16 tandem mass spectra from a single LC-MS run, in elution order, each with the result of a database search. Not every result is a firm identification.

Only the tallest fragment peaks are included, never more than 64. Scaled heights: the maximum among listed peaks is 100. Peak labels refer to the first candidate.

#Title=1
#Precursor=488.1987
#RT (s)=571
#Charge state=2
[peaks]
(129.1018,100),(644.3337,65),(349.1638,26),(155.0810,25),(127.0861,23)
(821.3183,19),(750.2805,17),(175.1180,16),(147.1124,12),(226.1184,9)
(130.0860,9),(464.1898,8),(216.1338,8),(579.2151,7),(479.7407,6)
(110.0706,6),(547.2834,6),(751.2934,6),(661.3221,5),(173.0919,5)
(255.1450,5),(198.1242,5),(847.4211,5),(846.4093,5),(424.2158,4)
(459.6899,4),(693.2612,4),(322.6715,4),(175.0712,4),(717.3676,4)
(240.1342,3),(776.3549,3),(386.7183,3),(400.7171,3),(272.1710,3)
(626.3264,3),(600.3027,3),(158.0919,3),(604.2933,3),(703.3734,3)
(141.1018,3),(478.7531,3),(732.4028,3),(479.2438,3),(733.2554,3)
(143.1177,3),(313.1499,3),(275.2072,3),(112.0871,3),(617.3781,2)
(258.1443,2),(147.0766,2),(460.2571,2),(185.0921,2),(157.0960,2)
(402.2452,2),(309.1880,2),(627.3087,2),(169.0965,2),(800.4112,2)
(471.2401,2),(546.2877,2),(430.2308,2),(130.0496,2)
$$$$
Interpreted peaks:
175.12 y1
349.16 y2
464.19 y3
579.22 y4
693.26 y5
750.28 y6
821.32 y7
459.69 y8(2+)
155.08 b2
226.12 b3
158.09 y1-NH3
733.26 y6-NH3
127.09 a2
198.12 a3
112.09 Imm-R-NH3
Suggested sequence: GPAGNN[+0.9840]DC[+71.0371]R (confidence 0.90)
Protein match: Serine/arginine-rich splicing factor 1 (SRSF1, Q07955)

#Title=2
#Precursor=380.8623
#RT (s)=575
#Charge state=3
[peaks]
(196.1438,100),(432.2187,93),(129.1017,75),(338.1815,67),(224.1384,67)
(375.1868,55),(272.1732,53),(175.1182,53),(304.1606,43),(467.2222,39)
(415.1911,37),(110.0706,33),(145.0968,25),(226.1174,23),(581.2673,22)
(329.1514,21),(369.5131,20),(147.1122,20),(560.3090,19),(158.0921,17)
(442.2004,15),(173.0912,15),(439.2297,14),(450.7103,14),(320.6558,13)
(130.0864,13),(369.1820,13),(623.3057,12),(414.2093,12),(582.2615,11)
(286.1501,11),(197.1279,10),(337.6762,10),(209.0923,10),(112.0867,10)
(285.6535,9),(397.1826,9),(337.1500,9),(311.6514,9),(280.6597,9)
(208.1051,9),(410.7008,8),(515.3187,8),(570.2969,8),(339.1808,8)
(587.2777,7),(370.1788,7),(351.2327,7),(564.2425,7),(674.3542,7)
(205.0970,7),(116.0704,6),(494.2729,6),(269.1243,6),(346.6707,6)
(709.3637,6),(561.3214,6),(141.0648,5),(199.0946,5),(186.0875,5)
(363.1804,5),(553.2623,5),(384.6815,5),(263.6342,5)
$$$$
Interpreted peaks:
175.12 y1
304.16 y2
432.22 y3
560.31 y4
280.66 y4(2+)
674.35 y5
467.22 b4
581.27 b5
709.36 b6
158.09 y1-NH3
286.15 y2-H2O
414.21 y3-H2O
415.19 y3-NH3
384.68 y6-NH3(2+)
224.14 b2-H2O
338.18 b3-H2O
564.24 b5-NH3
346.67 b6-NH3(2+)
410.70 b7-NH3(2+)
439.23 a4
375.19 p-NH3(3+)
112.09 Imm-R-NH3
Suggested sequence: QLNE(-h2o)NKQER (confidence 0.90)
Protein match: Splicing factor U2AF 65 kDa subunit (U2AF2, P26368)

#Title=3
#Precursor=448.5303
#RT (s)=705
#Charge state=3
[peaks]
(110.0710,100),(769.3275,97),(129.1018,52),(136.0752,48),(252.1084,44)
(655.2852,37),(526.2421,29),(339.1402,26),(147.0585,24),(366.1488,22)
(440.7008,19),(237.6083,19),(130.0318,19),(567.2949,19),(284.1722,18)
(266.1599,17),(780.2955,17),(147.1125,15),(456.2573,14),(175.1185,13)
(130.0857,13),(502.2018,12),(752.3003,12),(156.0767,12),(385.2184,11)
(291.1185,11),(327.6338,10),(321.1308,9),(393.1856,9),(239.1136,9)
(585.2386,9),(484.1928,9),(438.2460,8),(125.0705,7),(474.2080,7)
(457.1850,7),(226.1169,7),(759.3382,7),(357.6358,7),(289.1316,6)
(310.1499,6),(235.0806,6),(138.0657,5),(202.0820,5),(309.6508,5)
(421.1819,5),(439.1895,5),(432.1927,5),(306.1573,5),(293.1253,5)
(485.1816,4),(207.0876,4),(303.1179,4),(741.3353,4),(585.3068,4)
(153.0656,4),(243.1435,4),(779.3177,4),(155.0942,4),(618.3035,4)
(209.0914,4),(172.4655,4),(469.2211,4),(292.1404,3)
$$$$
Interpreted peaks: none made
Suggested sequence: none found

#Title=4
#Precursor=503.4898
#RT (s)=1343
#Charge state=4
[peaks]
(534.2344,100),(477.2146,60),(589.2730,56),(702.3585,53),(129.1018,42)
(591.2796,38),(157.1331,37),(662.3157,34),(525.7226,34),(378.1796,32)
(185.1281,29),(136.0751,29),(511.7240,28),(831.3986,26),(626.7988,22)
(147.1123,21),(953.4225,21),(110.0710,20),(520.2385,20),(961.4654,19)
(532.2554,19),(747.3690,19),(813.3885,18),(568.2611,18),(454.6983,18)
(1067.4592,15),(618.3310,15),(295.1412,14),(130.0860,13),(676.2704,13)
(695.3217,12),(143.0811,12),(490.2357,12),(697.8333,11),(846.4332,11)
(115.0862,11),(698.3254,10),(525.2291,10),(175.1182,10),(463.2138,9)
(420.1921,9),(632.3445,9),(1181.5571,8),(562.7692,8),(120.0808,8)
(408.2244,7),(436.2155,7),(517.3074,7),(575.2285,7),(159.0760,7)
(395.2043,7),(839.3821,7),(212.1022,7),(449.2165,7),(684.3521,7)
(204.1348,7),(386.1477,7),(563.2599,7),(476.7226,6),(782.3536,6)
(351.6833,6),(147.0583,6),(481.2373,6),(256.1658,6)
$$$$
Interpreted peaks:
147.11 y1
204.13 y2
378.18 y3
449.22 y4
589.27 y6
295.14 y6(2+)
702.36 y7
351.68 y7(2+)
831.40 y8
159.08 b2
395.20 b4
532.26 b5
695.32 b6
782.35 b7
839.38 b8
420.19 b8(2+)
953.42 b9
477.21 b9(2+)
1067.46 b10
534.23 b10(2+)
129.10 y1-H2O
130.09 y1-NH3
684.35 y7-H2O
813.39 y8-H2O
525.23 b10-H2O(2+)
525.72 b10-NH3(2+)
212.10 internal GT[-18.0106]A
386.15 internal GT[-18.0106]AC[+71.0371]
110.07 Imm-H
136.08 Imm-Y
Suggested sequence: TGVHHYSGNNIELGT[-18.0106]AC[+71.0371]GK (confidence 0.40)

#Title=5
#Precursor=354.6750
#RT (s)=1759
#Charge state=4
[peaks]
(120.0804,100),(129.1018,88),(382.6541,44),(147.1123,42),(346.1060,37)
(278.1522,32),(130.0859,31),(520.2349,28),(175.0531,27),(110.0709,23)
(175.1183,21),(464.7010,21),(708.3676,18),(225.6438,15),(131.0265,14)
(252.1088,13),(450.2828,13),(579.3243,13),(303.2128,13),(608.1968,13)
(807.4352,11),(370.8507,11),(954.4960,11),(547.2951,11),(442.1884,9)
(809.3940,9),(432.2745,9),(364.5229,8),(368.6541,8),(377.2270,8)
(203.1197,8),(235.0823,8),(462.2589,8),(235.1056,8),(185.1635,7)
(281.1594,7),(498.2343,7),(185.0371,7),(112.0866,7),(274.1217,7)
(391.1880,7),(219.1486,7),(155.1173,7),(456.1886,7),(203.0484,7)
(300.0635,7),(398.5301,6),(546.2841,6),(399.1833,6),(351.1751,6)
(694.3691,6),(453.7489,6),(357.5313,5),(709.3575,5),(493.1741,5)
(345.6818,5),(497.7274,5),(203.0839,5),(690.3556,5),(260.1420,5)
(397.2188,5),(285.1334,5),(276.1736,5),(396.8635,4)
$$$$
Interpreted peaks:
147.11 y1
278.15 y2
462.26 y7(2+)
357.53 y8(3+)
346.11 b3
493.17 b4
608.20 b5
382.65 b6(2+)
456.19 b7(2+)
520.23 b8(2+)
129.10 y1-H2O
130.09 y1-NH3
260.14 y2-H2O
453.75 y7-NH3(2+)
203.08 a2
547.30 internal DRFK
112.09 Imm-R-NH3
120.08 Imm-F
Suggested sequence: M(ox)T(-h2o)DFDRFKVMK (confidence 0.45) / M(ox)TD(-h2o)FDRFKVMK (confidence 0.30) / M(ox)TDFD(-h2o)RFKVMK (confidence 0.10)
Protein match: Large ribosomal subunit protein eL14 (RPL14, P50914)

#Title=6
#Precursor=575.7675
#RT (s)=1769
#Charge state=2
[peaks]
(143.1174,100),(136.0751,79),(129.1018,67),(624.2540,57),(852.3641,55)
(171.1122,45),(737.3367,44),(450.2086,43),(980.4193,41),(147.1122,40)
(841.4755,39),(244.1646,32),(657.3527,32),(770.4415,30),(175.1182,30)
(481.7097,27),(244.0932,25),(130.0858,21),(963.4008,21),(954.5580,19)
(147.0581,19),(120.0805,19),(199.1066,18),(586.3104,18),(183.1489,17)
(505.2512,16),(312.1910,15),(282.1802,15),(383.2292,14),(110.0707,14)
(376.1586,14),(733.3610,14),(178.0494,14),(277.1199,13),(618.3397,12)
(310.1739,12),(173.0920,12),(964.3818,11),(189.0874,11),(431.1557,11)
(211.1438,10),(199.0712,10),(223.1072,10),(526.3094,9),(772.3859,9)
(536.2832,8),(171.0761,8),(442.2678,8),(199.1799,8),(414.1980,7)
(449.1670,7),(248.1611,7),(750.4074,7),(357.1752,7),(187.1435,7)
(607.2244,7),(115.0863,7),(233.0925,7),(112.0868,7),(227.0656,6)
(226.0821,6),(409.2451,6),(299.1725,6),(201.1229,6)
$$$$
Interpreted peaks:
175.12 y1
450.21 y3
624.25 y4
737.34 y5
852.36 y6
980.42 y7
171.11 b2
299.17 b3
414.20 b4
376.16 y2-NH3
607.22 y4-NH3
963.40 y7-NH3
481.71 y7-H2O(2+)
143.12 a2
357.18 internal QDL
112.09 Imm-R-NH3
Suggested sequence: AVQDLC[+71.0371]GW[+31.9898]R (confidence 0.40)

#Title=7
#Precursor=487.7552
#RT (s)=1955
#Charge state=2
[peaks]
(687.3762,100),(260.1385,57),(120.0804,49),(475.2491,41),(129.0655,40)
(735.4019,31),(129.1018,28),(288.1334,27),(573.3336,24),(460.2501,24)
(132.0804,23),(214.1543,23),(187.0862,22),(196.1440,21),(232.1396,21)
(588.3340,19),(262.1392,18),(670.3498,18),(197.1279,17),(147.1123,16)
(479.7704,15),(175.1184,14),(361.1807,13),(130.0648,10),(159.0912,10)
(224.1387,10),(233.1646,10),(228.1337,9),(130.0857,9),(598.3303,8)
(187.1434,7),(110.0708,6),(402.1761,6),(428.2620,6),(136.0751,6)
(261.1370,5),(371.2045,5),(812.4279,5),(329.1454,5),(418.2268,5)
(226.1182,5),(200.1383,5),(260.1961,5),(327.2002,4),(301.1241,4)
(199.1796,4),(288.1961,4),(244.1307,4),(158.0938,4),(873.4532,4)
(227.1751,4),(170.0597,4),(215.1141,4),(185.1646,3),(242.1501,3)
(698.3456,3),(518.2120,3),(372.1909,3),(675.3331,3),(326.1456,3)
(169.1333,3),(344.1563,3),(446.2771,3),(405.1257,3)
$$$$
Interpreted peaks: none made
Suggested sequence: none found

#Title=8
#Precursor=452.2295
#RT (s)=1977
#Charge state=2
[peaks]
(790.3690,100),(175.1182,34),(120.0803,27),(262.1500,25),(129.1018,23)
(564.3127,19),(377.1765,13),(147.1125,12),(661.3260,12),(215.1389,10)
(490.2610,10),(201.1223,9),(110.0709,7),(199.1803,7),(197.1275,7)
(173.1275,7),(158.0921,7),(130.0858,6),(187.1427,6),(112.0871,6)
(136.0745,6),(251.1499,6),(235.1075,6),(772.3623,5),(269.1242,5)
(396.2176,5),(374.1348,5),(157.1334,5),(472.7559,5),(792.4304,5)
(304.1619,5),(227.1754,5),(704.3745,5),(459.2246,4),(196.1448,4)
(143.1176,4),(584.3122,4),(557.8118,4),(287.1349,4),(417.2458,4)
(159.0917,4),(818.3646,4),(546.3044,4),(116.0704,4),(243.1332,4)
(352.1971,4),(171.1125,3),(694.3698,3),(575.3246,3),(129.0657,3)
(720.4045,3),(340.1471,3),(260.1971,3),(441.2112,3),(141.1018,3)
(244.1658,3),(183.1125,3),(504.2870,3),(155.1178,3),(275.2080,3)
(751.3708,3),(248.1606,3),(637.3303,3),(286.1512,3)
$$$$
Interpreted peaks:
175.12 y1
304.16 y2
417.25 y3
564.31 y4
661.33 y5
790.37 y6
243.13 b2
340.15 b3
158.09 y1-NH3
286.15 y2-H2O
287.13 y2-NH3
546.30 y4-H2O
772.36 y6-H2O
215.14 a2
374.13 internal ED(-h2o)F
112.09 Imm-R-NH3
120.08 Imm-F
Suggested sequence: IED(-h2o)FLER (confidence 0.90)
Protein match: Small ribosomal subunit protein uS4 (RPS9, P46781)

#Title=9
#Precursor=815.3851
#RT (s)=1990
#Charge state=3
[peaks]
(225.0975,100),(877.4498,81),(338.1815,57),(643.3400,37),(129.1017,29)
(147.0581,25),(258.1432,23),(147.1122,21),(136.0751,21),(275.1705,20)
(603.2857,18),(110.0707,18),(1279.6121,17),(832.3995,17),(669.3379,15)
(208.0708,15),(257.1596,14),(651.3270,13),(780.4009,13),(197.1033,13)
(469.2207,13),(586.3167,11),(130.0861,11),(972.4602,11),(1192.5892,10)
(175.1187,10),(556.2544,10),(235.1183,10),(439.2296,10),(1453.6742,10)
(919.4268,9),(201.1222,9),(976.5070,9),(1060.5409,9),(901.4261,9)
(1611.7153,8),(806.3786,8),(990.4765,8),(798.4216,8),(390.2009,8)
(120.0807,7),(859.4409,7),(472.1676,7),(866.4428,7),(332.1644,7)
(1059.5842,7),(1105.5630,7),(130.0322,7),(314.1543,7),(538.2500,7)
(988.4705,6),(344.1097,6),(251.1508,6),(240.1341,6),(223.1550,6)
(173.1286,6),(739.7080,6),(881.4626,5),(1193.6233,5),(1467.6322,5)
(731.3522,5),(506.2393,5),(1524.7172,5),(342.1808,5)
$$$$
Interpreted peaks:
147.11 y1
275.17 y2
390.20 y3
586.32 y5
643.34 y6
780.40 y7
877.45 y8
439.23 y8(2+)
976.51 y9
1105.56 y10
1192.59 y11
1279.61 y12
1453.67 y13
1524.72 y14
1611.72 y15
806.38 y15(2+)
225.10 b2
338.18 b3
469.22 b4
235.12 b4(2+)
556.25 b5
669.34 b6
832.40 b7
919.43 b8
990.48 b9
1467.63 b13
129.10 y1-H2O
130.09 y1-NH3
257.16 y2-H2O
258.14 y2-NH3
859.44 y8-H2O
538.25 b5-H2O
651.33 b6-H2O
901.43 b8-H2O
972.46 b9-H2O
197.10 a2
173.13 internal SL-CO
201.12 internal SL
223.16 internal HL-CO
251.15 internal HL
314.15 internal LMS-H2O
332.16 internal LMS
603.29 internal PHGPVD
110.07 Imm-H
136.08 Imm-Y
Suggested sequence: SHLMSLYSAC[+71.0371]SSEVPHGPVDQK isolated at M+1 (confidence 0.90)
Protein match: BAG family molecular chaperone regulator 2 (BAG2, O95816)

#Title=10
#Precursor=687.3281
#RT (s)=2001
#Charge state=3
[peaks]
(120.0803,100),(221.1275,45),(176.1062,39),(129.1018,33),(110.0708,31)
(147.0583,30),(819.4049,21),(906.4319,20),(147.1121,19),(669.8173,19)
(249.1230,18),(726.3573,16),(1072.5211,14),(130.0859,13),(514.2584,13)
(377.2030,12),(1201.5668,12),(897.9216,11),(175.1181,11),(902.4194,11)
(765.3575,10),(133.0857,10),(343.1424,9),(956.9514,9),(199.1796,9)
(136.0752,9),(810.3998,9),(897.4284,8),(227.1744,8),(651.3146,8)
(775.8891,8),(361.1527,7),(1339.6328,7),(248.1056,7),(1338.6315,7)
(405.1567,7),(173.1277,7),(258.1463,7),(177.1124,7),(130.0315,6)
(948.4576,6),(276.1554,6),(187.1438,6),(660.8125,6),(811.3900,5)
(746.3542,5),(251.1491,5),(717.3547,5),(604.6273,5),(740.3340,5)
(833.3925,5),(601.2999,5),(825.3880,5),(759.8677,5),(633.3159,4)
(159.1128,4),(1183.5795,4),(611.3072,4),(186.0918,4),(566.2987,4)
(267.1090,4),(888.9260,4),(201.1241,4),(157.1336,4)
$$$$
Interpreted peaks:
147.11 y1
276.16 y2
377.20 y3
514.26 y4
651.31 y5
765.36 y6
902.42 y7
1072.52 y9
1201.57 y10
1338.63 y11
669.82 y11(2+)
726.36 y12(2+)
775.89 y13(2+)
819.40 y14(2+)
906.43 y15(2+)
956.95 y16(2+)
249.12 b2
129.10 y1-H2O
130.09 y1-NH3
258.15 y2-H2O
633.32 y5-H2O
660.81 y11-H2O(2+)
717.35 y12-H2O(2+)
810.40 y14-H2O(2+)
897.43 y15-H2O(2+)
897.92 y15-NH3(2+)
948.46 y16-NH3(2+)
405.16 b3-H2O
833.39 b14-H2O(2+)
221.13 a2
251.15 internal LH
267.11 internal HE
343.14 internal C[+71.0371]SV-H2O
361.15 internal C[+71.0371]SV
110.07 Imm-H
120.08 Imm-F
1339.63 y11 13C
Suggested sequence: FTC[+71.0371]SVLHEGLHNHHTEK (confidence 0.90)

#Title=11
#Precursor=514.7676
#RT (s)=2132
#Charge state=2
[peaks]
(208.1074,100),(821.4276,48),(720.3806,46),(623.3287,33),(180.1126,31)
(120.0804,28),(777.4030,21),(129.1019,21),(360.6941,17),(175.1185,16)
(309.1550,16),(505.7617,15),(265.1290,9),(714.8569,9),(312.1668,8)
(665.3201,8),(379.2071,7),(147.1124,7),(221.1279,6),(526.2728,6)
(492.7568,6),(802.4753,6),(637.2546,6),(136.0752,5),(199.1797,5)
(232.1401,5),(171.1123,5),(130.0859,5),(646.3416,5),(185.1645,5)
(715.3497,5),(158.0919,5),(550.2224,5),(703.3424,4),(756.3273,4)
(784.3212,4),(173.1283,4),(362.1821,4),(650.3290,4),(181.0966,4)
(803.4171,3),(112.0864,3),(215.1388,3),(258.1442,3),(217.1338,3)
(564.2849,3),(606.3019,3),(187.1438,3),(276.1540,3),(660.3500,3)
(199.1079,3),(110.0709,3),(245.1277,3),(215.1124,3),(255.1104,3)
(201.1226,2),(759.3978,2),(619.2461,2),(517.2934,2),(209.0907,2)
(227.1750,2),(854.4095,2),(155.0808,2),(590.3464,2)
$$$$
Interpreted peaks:
175.12 y1
232.14 y2
379.21 y3
526.27 y4
623.33 y5
312.17 y5(2+)
720.38 y6
360.69 y6(2+)
803.42 y7
309.16 b3
650.33 b6
854.41 b8
158.09 y1-NH3
215.11 y2-NH3
362.18 y3-NH3
606.30 y5-NH3
208.11 b2-H2O
209.09 b2-NH3
505.76 p-H2O(2+)
181.10 internal PT(-h2o)
217.13 internal PF-CO
245.13 internal PF
112.09 Imm-R-NH3
120.08 Imm-F
Suggested sequence: QPT(-h2o)PPFFGR (confidence 0.30)

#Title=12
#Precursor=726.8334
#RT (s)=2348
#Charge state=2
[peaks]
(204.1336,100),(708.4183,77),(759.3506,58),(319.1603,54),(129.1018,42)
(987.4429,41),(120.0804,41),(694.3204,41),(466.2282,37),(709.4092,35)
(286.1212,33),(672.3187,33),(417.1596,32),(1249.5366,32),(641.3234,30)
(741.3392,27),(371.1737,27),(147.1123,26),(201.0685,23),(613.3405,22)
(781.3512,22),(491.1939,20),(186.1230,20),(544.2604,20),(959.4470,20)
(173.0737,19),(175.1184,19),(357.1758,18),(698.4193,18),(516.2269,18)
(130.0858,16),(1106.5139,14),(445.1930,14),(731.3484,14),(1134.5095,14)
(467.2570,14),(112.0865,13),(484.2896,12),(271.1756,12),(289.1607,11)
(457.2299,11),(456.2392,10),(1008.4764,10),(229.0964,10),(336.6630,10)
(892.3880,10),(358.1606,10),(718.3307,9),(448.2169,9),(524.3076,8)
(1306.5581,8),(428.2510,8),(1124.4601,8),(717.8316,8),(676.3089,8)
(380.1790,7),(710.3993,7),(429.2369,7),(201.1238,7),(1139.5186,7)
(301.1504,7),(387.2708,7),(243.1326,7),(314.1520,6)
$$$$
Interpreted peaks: none made
Suggested sequence: none found

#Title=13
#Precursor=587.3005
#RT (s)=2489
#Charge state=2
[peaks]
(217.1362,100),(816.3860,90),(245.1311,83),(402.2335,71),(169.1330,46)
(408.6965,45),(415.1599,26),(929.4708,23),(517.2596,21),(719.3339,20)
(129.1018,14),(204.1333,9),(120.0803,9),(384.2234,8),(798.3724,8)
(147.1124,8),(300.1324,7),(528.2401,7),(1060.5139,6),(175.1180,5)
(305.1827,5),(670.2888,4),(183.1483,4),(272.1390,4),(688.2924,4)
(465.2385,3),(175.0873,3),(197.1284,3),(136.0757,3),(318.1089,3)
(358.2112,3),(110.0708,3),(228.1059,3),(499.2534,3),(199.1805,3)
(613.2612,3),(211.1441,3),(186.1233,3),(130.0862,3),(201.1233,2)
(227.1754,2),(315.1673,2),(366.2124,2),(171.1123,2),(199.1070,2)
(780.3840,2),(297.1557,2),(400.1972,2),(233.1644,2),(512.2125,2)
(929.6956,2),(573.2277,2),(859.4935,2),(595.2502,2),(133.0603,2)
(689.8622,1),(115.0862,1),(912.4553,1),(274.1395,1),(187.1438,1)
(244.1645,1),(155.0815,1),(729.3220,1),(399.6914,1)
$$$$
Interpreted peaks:
147.11 y1
204.13 y2
305.18 y3
402.23 y4
517.26 y5
719.33 y6
816.39 y7
408.70 y7(2+)
929.47 y8
465.24 y8(2+)
1060.51 y9
245.13 b2
358.21 b3
129.10 y1-H2O
130.09 y1-NH3
186.12 y2-H2O
384.22 y4-H2O
499.25 y5-H2O
798.37 y7-H2O
399.69 y7-H2O(2+)
217.14 a2
171.11 internal PT-CO
183.15 internal LP-CO
199.11 internal PT
211.14 internal LP
272.14 internal PW(ox)-CO
300.13 internal PW(ox)
318.11 internal W(ox)D
415.16 internal PW(ox)D
512.21 internal PW(ox)DP
528.24 internal LPW(ox)D
613.26 internal PW(ox)DPT
Suggested sequence: IMLPW(ox)DPTGK (confidence 0.75)

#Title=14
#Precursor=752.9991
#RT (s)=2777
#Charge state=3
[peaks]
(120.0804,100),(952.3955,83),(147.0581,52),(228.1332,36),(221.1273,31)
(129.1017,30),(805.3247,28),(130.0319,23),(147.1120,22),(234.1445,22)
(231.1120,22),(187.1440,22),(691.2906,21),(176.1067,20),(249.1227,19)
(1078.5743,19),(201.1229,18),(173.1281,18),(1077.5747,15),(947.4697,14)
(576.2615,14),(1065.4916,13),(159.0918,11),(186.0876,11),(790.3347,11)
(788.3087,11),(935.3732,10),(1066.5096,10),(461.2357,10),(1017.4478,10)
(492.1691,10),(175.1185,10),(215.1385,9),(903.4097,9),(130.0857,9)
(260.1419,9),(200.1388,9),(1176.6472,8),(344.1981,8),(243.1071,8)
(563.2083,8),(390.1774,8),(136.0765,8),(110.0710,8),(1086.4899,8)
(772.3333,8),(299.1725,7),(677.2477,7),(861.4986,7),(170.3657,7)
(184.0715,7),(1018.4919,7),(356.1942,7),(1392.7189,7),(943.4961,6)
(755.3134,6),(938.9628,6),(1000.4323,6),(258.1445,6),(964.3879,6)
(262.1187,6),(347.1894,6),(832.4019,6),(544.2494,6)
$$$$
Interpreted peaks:
147.11 y1
347.19 y3
461.24 y4
576.26 y5
691.29 y6
805.32 y7
952.40 y8
1065.49 y9
228.13 b2
299.17 b3
356.19 b4
790.33 b8
903.41 b9
1017.45 b10
129.10 y1-H2O
130.09 y1-NH3
258.14 y2-H2O
788.31 y7-NH3
935.37 y8-NH3
772.33 b8-H2O
1000.43 b10-NH3
200.14 a2
186.09 internal NA
243.11 internal NAG
262.12 internal FN
390.18 internal NAGF
492.17 internal FNDD
120.08 Imm-F
Suggested sequence: INAGFGDDLNC[+71.0371]IFNDDNAEK isolated at M+1 (confidence 0.90)
Protein match: DNA-directed RNA polymerase II subunit RPB1 (POLR2A, P24928)

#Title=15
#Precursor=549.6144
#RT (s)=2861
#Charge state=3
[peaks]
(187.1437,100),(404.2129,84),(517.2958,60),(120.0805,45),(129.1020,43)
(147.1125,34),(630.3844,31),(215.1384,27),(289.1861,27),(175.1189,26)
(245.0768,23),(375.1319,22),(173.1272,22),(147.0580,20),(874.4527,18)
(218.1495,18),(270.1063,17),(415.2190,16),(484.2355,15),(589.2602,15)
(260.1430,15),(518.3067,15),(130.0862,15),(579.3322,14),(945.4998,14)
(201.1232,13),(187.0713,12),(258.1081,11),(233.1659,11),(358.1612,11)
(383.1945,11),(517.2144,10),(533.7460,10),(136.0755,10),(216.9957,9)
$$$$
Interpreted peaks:
147.11 y1
218.15 y2
289.19 y3
404.21 y4
517.30 y5
630.38 y6
874.45 y8
945.50 y9
215.14 b2
415.22 b4
589.26 b5
129.10 y1-H2O
130.09 y1-NH3
201.12 y2-NH3
187.14 a2
187.07 internal AD
245.08 internal DE
258.11 internal N[+0.9840]AA
358.16 internal DEL
375.13 internal AEC[+71.0371]
Suggested sequence: TIAEC[+71.0371]LADELIN[+0.9840]AAK (confidence 0.90)
Protein match: Small ribosomal subunit protein uS7 (RPS5, P46782)

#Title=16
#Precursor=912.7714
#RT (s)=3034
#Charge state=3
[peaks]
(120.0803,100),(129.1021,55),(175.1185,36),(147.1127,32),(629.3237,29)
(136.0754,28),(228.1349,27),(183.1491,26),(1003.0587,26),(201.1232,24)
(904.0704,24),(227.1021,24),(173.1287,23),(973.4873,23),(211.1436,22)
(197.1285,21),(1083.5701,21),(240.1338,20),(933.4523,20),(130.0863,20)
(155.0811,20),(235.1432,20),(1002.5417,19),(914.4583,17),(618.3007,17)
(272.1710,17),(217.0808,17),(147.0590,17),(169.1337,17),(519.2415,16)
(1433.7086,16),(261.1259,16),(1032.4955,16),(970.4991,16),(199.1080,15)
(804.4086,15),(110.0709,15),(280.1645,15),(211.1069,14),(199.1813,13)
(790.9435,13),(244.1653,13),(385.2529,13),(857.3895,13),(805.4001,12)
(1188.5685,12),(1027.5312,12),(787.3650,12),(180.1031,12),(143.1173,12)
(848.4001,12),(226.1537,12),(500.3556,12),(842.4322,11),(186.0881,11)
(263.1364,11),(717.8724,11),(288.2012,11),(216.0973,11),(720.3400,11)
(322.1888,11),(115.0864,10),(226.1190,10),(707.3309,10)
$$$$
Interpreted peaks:
147.11 y1
519.24 y4
618.30 y5
804.41 y7
933.45 y8
263.14 b2
848.40 b7
129.10 y1-H2O
130.09 y1-NH3
787.37 y14-NH3(2+)
235.14 a2
136.08 Imm-Y
Suggested sequence: VYQPVSC[+71.0371]PLSDLSENVESVVNEEK isolated at M+1 (confidence 0.90)
Protein match: Protein SCAF11 (SCAF11, Q99590)

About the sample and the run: The sample is from Homo sapiens. Experimental condition: strain: A549; material: cell lysate immunoprecipitate; genotype: FGFR3 overexpression; extract: anti-FLAG immunoprecipitation. Protein digestion was performed with trypsin. Peptides were fragmented with HCD and the spectra were recorded on Orbitrap Exploris 480.